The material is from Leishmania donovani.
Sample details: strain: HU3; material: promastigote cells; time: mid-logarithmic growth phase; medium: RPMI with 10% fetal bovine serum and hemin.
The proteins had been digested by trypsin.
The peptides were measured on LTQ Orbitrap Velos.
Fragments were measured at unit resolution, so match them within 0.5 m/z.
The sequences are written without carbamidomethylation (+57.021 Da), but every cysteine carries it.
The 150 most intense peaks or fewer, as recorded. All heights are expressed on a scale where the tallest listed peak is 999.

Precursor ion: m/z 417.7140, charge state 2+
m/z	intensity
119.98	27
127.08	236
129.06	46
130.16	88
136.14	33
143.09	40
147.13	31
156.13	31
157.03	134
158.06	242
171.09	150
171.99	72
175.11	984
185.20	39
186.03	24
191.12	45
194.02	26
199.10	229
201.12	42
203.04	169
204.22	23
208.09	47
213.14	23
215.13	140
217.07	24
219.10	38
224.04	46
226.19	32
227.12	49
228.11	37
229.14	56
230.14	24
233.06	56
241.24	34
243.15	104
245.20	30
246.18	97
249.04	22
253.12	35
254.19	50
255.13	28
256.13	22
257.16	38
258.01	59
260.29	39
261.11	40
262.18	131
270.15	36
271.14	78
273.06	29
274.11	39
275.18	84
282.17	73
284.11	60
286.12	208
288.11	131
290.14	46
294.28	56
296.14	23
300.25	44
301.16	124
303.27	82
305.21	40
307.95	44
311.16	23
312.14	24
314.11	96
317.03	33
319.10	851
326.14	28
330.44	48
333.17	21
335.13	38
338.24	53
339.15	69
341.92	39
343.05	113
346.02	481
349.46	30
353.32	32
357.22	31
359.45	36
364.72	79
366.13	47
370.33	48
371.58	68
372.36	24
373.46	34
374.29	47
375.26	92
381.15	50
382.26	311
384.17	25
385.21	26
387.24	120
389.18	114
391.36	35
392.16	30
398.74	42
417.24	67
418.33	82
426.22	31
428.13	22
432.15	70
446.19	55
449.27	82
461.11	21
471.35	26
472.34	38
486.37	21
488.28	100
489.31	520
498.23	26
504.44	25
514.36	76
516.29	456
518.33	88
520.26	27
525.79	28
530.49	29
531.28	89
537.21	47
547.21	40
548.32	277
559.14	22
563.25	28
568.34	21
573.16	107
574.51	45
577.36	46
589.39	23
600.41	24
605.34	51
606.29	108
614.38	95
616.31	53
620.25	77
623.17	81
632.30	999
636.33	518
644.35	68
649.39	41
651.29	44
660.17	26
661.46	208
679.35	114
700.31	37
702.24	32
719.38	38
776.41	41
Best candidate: AME(+14.02)AVGSR
How sure: probable
Modified residues: methylation on E3
Formula: C33H59N11O12S
Monoisotopic mass: 833.4065 Da
Residues the ladder does not order: A4-V5, S7-R8
Peak identities:
* 262.18 = y2
* 319.10 = y3
* 489.31 = y5
* 632.30 = y6
* 382.26 = y7 2+
* 203.04 = b2
* 346.02 = b3
* 516.29 = b5
* 573.16 = b6
* 157.03 = y1-H2O
* 158.06 = y1-NH3
* 301.16 = y3-H2O
* 614.38 = y6-H2O
* 175.11 = y1 or a2